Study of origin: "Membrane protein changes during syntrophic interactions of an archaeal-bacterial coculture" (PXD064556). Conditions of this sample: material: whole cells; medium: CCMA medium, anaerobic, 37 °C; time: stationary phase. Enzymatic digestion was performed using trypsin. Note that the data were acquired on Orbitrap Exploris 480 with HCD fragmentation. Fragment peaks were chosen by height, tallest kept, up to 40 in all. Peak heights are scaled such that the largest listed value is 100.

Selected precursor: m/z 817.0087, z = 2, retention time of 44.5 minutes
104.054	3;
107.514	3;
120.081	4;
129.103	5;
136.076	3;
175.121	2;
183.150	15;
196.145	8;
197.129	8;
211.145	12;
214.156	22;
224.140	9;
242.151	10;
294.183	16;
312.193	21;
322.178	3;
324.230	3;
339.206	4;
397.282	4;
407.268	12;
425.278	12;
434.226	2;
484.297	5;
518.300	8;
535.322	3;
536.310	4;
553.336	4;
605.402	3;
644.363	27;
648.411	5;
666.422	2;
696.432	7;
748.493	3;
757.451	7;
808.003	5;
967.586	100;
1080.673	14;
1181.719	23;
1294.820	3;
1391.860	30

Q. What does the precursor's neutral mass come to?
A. The expression (m/z − 1.00728) × 2 evaluates to 1632.003 Da.

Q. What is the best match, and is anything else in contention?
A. QLPITLPILPIASEK (very high, 99%)

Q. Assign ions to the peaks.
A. 129.103 -> y(1)-H2O, 183.150 -> int(LP-CO), 211.145 -> int(LP), 214.156 -> a(2), 224.140 -> b(2)-H2O, 242.151 -> b(2), 294.183 -> int(PIT-H2O), 312.193 -> int(PIT), 322.178 -> b(3)-NH3, 324.230 -> int(LPI), 339.206 -> b(3), 425.278 -> int(LPIT), 434.226 -> y(4), 484.297 -> y(9)++, 535.322 -> b(5)-H2O, 536.310 -> b(5)-NH3, 553.336 -> b(5), 605.402 -> int(PILPIA), 644.363 -> y(6), 648.411 -> b(6)-H2O, 666.422 -> b(6), 696.432 -> y(13)++, 757.451 -> y(7), 808.003 -> precursor-H2O++, 967.586 -> y(9), 1080.673 -> y(10), 1181.719 -> y(11), 1391.860 -> y(13)

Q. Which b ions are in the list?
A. b2, b3, b5 and b6.